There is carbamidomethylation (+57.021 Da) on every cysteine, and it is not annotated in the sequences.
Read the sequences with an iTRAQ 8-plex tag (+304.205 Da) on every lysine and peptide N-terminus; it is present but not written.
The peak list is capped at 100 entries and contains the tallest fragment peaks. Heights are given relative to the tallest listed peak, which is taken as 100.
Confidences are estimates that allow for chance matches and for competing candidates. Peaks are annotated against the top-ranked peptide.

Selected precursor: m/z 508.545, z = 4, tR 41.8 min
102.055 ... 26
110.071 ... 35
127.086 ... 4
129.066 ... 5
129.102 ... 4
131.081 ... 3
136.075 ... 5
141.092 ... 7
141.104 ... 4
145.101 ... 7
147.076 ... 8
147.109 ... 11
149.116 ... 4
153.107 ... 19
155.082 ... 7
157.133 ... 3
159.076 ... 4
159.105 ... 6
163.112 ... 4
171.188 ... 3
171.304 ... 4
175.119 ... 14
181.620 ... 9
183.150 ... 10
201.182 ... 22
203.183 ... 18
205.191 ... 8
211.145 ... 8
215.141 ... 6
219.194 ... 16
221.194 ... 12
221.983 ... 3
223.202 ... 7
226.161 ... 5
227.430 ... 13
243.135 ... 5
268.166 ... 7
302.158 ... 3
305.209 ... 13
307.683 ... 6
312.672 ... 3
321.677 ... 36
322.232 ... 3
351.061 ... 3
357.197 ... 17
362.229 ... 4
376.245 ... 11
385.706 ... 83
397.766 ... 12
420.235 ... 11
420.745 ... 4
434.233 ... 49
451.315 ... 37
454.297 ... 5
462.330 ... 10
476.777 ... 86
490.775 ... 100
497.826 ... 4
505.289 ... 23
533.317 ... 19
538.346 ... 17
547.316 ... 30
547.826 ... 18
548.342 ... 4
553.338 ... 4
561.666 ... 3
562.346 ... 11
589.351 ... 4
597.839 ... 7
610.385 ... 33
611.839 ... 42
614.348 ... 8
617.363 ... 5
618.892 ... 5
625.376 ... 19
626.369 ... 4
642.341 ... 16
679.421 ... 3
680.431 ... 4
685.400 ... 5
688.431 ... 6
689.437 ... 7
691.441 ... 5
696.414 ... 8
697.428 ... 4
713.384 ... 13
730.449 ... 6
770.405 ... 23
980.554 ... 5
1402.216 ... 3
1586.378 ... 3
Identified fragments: 451.315 is y1, 226.161 is y1 2+, 538.346 is y2, 625.376 is y3, 696.414 is y4, 376.245 is b1, 505.289 is b2, 642.341 is b3, 321.677 is b3 2+, 713.384 is b4, 357.197 is b4 2+, 770.405 is b5, 385.706 is b5 2+, 434.233 is b6 2+, 490.775 is b7 2+, 547.316 is b8 2+, 611.839 is b9 2+, 312.672 is b3-H2O 2+, 614.348 is a3, 127.086 is GP-CO internal, 129.066 is AG internal, 131.081 is AS-CO internal, 155.082 is GP internal, 159.076 is AS internal, 183.150 is PL-CO internal, 211.145 is PL internal, 102.055 is Imm-E, 110.071 is Imm-H, 305.209 is cleaved tag
Interpretation: AEHAGPLLELASSK (confident, 99%)
Modifications: only the fixed ones
Elemental formula: C76[13C]14H151N23[15N]2O27
Explained intensity: 54%
Bonds covered: 13 of 13
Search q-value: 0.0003
Protein match: Ubiquitin protein ligase E3 component n-recognin 4 (UBR4, A0A452FNZ8)
Position in protein: 1065-1078
Order not fixed by the main ion series: none

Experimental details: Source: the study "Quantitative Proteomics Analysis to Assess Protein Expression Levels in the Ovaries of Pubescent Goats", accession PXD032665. Source species: Capra hircus. Proteolysis: trypsin. Instrument used: Q Exactive HF.